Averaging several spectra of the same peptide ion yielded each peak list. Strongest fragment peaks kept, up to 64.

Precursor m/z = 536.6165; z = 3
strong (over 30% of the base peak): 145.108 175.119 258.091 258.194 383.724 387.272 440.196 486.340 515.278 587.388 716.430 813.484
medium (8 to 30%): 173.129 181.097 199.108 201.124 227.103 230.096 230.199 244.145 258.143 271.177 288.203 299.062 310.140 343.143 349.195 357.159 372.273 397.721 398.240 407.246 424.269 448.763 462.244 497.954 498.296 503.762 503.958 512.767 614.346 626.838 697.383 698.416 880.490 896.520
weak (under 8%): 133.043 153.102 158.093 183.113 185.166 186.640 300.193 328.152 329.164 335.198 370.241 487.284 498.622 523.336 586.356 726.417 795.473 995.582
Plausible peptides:
#1 [iTRAQ4plex]-IPC[Carbamidomethyl]VT[Phospho]PETVVIR (near certain, 99%)
Modifications: an iTRAQ 4-plex tag on the N-terminus, carbamidomethylation on C3 and phosphorylation on T5; Calculated mass: 1606.8276 Da; From protein: Ankyrin-1 (Ank1, Q02357); Stretches of unproven order: P2-C3
Matched peaks:
  175.119 y1
  288.203 y2
  387.272 y3
  486.340 y4
  587.388 y5
  716.430 y6
  813.484 y7
  407.246 y7²⁺
  258.194 b1
  515.278 b3
  614.346 b4
  158.093 y1-NH3
  271.177 y2-NH3
  698.416 y6-H2O
  795.473 y7-H2O
  398.240 y7-H2O²⁺
  896.520 y8-H3PO4
  448.763 y8-H3PO4²⁺
  995.582 y9-H3PO4
  498.296 y9-H3PO4²⁺
  626.838 y11-H3PO4²⁺
  697.383 b5-H3PO4
  230.199 a1
  487.284 a3
  586.356 a4
  503.958 prec-H3PO4³⁺
  173.129 internal TV-CO
  183.113 internal TV-H2O
  199.108 internal PE-CO
  201.124 internal TV
  227.103 internal PE
  230.096 internal PC[Carbamidomethyl]-CO
  258.091 internal PC[Carbamidomethyl]
  300.193 internal TVV
  310.140 internal PET-H2O
  328.152 internal PET
  357.159 internal PC[Carbamidomethyl]V
  133.043 immonium C(cam)
  145.108 whole tag

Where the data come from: The sample originates from Mus musculus. Ion dissociation was performed by HCD.